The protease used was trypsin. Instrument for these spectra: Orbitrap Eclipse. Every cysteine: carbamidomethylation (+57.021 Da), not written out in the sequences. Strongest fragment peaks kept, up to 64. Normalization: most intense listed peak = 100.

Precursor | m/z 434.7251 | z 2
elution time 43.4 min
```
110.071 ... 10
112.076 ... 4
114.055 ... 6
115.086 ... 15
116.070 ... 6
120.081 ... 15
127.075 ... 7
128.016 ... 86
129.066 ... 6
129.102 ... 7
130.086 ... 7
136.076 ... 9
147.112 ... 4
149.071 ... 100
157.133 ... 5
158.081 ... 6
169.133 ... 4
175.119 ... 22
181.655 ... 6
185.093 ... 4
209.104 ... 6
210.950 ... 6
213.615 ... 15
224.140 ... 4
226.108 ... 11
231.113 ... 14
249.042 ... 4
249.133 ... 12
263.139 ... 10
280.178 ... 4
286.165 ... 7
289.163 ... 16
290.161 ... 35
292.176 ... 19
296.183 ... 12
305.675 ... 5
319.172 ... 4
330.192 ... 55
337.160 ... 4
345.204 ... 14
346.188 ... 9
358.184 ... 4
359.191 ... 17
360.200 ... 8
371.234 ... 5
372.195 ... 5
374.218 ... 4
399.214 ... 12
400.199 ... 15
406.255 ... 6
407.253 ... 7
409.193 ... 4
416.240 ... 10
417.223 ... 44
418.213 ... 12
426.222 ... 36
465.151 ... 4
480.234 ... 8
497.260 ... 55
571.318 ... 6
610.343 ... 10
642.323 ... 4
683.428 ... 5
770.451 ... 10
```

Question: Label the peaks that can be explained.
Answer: 175.119 is y1 +R, 289.163 is y2 +N, 426.222 is y3 +H, 497.260 is y4 +A, 249.133 is y4²⁺, 610.343 is y5 +I, 305.675 is y5²⁺, 372.195 is b3 +(pyro)-QFI, 409.193 is y3-NH3, 480.234 is y4-NH3, 231.113 is a2, 110.071 is imm H, 120.081 is imm F

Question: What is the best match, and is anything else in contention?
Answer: (pyro)-QFIAHNR (99%)

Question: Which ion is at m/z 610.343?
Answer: Assignment for m/z 610.343: y5, i.e. the last 5 residues (IAHNR), charge 1+.

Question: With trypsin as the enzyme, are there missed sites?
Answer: Zero.